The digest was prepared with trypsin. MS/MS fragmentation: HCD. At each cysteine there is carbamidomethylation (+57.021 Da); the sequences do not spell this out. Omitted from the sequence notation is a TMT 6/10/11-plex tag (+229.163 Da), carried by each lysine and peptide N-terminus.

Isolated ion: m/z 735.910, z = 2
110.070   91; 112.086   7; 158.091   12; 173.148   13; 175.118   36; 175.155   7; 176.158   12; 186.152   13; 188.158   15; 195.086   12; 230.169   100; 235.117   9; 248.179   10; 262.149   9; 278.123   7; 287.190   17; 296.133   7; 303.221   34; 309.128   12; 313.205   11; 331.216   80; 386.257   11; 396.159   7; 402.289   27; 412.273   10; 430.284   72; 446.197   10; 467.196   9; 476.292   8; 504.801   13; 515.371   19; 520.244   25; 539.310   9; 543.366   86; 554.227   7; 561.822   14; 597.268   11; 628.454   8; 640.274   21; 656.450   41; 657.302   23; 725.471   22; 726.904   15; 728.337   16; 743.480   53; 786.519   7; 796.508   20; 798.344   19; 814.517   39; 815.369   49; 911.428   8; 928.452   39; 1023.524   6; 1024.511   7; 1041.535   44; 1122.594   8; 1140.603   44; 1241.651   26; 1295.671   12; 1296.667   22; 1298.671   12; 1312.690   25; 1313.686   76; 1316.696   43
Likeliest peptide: TVLISAHGNSSR, high
Theoretical neutral mass: 1469.8153 Da; Intensity explained: 76%; Backbone bonds with an ion: 11 of 11; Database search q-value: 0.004; Precursor neutral mass: 1469.805 Da
Peaks accounted for: {"y(1) +R": 175.118, "y(2) +S": 262.149, "y(5) +GNS": 520.244, "y(6) +H": 657.302, "y(7) +A": 728.337, "y(8) +S": 815.369, "y(9) +I": 928.452, "y(10) +L": 1041.535, "y(11) +V": 1140.603, "b(1) +T": 331.216, "b(2) +V": 430.284, "b(3) +L": 543.366, "b(4) +I": 656.450, "b(5) +S": 743.480, "b(6) +A": 814.517, "b(7)++ +H": 476.292, "b(8)++ +G": 504.801, "b(9)++ +N": 561.822, "y(1)-NH3": 158.091, "y(4)-NH3": 446.197, "y(6)-NH3": 640.274, "y(8)-NH3": 798.344, "y(9)-NH3": 911.428, "y(10)-H2O": 1023.524, "y(10)-NH3": 1024.511, "y(11)-H2O": 1122.594, "b(2)-H2O": 412.273, "b(5)-H2O": 725.471, "b(6)-H2O": 796.508, "a(1)": 303.221, "a(2)": 402.289, "a(3)": 515.371, "a(4)": 628.454, "a(6)": 786.519, "parent-H2O++": 726.904, "internal HG": 195.086, "internal SAH-H2O": 278.123, "internal SAH": 296.133, "internal HGN": 309.128, "internal HGNS": 396.159, "immonium H": 110.070, "immonium R-NH3": 112.086, "intact tag": 230.169}